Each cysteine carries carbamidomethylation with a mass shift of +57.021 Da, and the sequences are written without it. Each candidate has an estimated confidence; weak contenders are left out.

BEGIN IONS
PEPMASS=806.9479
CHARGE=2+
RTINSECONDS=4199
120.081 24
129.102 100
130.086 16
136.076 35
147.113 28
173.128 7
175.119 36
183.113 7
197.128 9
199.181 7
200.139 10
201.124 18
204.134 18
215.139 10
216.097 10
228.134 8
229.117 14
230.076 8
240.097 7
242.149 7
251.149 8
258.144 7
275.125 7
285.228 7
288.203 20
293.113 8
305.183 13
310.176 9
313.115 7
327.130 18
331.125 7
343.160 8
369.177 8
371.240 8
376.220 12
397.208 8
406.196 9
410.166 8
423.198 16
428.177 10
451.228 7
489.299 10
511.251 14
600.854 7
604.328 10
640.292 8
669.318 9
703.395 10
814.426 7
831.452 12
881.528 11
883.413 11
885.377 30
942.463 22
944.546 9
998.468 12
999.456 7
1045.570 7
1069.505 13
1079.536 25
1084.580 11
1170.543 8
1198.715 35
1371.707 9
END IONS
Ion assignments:
147.113,y1 +K
204.134,y2 +G
305.183,y3 +T
376.220,y4 +A
489.299,y5 +I
604.328,y6 +D
703.395,y7 +V
831.452,y8 +Q
944.546,y9 +I
1045.570,y10 +T
1371.707,y13 +PND
129.102,y1-H2O
130.086,y1-NH3
814.426,y8-NH3
Candidate peptides:
1) IKPNDTIQVDIATGK (confidence 99%)
Mods: none; Molecular formula: C70H121N19O24; Theoretical neutral mass: 1611.8832 Da; Error: -1.2 ppm; Share of listed intensity explained: 29%; Bonds covered: 11 of 14; Measured neutral mass: 1611.881 Da; Termini: one end was not made by the enzyme; Order not shown by the fragments: I1-K2, P3-D5

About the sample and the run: Source organism: Schistosoma mansoni. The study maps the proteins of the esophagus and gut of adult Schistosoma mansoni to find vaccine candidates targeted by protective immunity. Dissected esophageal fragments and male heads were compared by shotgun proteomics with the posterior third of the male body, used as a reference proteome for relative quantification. Sample conditions: material: male posterior third (back end); time: adult, 45 days after mouse infection; sex: male. The protease here was trypsin.